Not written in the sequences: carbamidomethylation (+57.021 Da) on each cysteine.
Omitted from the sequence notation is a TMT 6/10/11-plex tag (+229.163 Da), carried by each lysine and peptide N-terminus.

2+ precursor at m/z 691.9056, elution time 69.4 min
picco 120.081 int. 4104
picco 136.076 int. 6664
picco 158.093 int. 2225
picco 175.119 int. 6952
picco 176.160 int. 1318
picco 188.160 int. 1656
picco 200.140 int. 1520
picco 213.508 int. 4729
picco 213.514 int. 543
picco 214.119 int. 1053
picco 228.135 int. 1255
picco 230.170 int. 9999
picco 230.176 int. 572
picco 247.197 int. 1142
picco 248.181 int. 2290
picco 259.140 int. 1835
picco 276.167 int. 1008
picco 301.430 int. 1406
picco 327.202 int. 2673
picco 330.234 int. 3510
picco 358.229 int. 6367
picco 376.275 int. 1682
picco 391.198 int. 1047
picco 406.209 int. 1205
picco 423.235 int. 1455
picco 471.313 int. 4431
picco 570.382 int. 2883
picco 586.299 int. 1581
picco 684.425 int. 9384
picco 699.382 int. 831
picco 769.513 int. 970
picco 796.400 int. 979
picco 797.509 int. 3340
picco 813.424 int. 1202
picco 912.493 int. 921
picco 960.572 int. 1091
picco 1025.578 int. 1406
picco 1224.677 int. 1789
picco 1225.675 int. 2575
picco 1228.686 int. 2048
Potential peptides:
1) QLVNIYFTR	secure
Modified residues: only the fixed ones
Chemical formula: C62[13C]4H104N15[15N]O16
Matched intensity: 79%
Bonds covered: 8 of 8
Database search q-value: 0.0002
Source protein: E3 ubiquitin-protein ligase HACE1 (Hace1, Q3U0D9)
Residues: 656-664
Neutral mass: 1381.797 Da
Fragment matches:
y1: 175.12
y2: 276.17
y3: 423.24
y4: 586.30
y5: 699.38
y6: 813.42
y7: 912.49
y8: 1025.58
b1: 358.23
b2: 471.31
b3: 570.38
b4: 684.43
b5: 797.51
b6: 960.57
y1-NH3: 158.09
y2-NH3: 259.14
y3-NH3: 406.21
y6-NH3: 796.40
a1: 330.23
a5: 769.51
internal NI-CO: 200.14
internal VN: 214.12
internal NI: 228.14
internal LVN: 327.20
internal NIY: 391.20
immonium F: 120.08
immonium Y: 136.08
intact tag: 230.17

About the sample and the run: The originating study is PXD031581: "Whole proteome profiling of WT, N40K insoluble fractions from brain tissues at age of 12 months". The sample material stems from Mus musculus. The sample: run type: fraction series; material: hippocampus; time: 12 months of age; extract: RIPA-insoluble fraction (8 M urea, 2% SDS); tmt mix: wild type and N40K transgenic; fraction: 33. Digestion enzyme: trypsin. Which instrument and fragmentation? Q Exactive HF and HCD.